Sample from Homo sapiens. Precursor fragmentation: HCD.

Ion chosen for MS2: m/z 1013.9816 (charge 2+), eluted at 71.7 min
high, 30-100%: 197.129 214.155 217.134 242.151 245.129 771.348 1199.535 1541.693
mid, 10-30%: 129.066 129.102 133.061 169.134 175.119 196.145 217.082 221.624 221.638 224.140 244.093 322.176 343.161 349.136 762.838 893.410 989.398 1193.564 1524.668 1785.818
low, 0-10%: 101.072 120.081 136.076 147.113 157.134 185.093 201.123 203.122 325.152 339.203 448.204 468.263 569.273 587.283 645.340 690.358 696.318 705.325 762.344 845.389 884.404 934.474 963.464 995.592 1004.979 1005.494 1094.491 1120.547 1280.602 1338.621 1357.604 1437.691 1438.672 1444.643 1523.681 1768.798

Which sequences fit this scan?
QIPFPSGTPLHAN[+0.9840]SMVSEN
How sure: 99%

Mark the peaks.
a1 at 101.072, F immonium at 120.081, y1 at 133.061, int PS at 185.093, a2 at 214.155, int SE at 217.082, int PF-CO at 217.134, b2-H2O at 224.140, b2 at 242.151, y2-H2O at 244.093, int PF at 245.129, b3-NH3 at 322.176, b3 at 339.203, int PSGT at 343.161, y3 at 349.136, y4 at 448.204, b4-H2O at 468.263, int PFPSGT at 587.283, y15-H2O++ at 762.344, y15-NH3++ at 762.838, y15++ at 771.348, y17-H2O++ at 884.404, y17++ at 893.410, y9 at 989.398, prec-H2O++ at 1004.979, y11 at 1199.535, y13 at 1357.604, y14 at 1444.643, y15-H2O at 1523.681, y15-NH3 at 1524.668, y15 at 1541.693, y17-NH3 at 1768.798, y17 at 1785.818